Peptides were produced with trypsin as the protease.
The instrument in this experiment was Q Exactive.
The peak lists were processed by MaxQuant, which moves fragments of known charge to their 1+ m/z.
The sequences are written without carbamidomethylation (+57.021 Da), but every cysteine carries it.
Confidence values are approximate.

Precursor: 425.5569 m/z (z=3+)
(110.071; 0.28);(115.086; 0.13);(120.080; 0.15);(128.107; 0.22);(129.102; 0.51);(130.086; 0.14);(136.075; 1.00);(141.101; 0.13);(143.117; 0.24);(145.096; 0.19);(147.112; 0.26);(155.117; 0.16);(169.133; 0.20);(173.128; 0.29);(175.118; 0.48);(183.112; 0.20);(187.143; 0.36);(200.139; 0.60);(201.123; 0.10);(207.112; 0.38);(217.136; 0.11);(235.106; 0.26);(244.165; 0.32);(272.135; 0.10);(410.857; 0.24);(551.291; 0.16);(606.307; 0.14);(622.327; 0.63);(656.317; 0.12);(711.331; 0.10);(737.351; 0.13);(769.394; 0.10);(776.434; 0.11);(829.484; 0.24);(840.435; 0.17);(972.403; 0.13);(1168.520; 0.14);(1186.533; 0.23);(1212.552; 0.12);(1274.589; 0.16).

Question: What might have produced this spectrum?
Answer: VTAYALM(ox)QHPK
ID confidence: 0.99

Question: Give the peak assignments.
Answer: 110.071 = Imm-H; 129.102 = y1-H2O; 130.086 = y1-NH3; 136.075 = Imm-Y; 147.112 = y1; 173.128 = a2; 183.112 = b2-H2O; 201.123 = b2; 244.165 = y2; 656.317 = y5; 769.394 = y6; 776.434 = y7-CH4SO; 840.435 = y7

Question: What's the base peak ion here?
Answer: It is Imm-Y at m/z 136.075: the immonium ion of tyrosine.

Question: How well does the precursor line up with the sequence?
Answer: Computed m/z 425.5569, giving 0.0 ppm error.

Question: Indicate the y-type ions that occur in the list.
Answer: y1, y2, y5, y6 and y7.